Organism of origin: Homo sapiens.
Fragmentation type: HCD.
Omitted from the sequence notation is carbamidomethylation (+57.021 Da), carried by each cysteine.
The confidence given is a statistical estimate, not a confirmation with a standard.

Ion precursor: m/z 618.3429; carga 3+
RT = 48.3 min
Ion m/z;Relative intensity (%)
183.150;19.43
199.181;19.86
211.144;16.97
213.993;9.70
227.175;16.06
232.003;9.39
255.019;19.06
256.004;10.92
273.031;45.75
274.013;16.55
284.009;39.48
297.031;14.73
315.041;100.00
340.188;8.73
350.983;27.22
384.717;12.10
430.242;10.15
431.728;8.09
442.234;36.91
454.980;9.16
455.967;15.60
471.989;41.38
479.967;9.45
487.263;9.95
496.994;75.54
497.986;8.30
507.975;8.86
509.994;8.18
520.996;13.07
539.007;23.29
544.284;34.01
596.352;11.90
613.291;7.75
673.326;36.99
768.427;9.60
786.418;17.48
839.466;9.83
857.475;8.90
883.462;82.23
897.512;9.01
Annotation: 430.242 y4, 487.263 y5, 544.284 y6, 673.326 y7, 786.418 y8, 883.462 y9, 442.234 y9++, 227.175 b2, 857.475 b10, 768.427 b9-H2O, 839.466 b10-H2O, 199.181 a2, 340.188 internal PLE
Interpretation: LLSGATATAALPLEGGPTGR
Posterior probability: 90%
Mods: none
Calculated monoisotopic mass: 1852.0054 Da
Error: +0.8 ppm
Intensity explained: 34%
Bonds covered: 8 of 19
Protein: Cortistatin (CORT, O00230)
Order taken from the database: S3-A10, P17-R20